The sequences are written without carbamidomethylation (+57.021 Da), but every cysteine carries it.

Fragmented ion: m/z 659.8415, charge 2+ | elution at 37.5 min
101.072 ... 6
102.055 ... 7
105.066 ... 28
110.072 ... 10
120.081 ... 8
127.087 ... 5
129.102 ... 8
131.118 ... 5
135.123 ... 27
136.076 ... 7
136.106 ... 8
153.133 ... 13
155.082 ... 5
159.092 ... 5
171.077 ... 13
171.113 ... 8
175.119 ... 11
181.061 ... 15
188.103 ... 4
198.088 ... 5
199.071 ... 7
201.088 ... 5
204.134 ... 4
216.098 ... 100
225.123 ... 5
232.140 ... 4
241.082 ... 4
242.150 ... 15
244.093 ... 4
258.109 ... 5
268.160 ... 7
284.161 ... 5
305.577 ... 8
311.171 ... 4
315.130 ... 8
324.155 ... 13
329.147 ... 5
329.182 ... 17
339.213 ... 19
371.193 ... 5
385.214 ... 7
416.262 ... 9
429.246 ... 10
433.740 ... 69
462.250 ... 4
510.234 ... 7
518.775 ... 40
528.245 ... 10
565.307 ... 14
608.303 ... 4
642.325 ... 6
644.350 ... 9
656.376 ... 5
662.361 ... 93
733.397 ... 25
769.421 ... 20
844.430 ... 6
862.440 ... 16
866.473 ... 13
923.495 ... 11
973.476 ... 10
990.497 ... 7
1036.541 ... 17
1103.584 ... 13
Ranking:
1. SQLQEAPPEWK[+6.0201]	0.99
Chemical formula: C53[13C]6H89N15O19 | Precursor error: +1.8 ppm | Share of listed intensity explained: 55% | Source protein: Fibrinogen alpha chain (Fga, E9PV24) | Protein positions: 240-250 | Protein's organism: Mus musculus | Observed mass: 1317.668 Da
Ion assignments:
  216.098 b2
  662.361 y5
  135.123 y1-H2O
  733.397 y6
  339.213 y2
  329.182 b3
  862.440 y7
  242.150 internal QL
  565.307 y4
  153.133 y1
  1103.584 y9
  324.155 internal PPE
  973.476 y8-NH3
  644.350 y5-H2O
  136.106 y1-NH3
  199.071 b2-NH3
  990.497 y8
  102.055 E immonium
  510.234 internal PPEW
  101.072 Q immonium
  844.430 y7-H2O
  159.092 W immonium
  258.109 internal QE
  371.193 internal LQE
  201.088 internal EA
  198.088 b2-H2O
  329.147 internal QEA
  311.171 b3-H2O
  188.103 a2

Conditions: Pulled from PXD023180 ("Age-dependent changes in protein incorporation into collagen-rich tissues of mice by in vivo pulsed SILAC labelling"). Material from Mus musculus was analysed. Sample details: treatment: pulsed SILAC heavy lysine diet. The protein sample was treated with trypsin for digestion. The fragments were produced by HCD.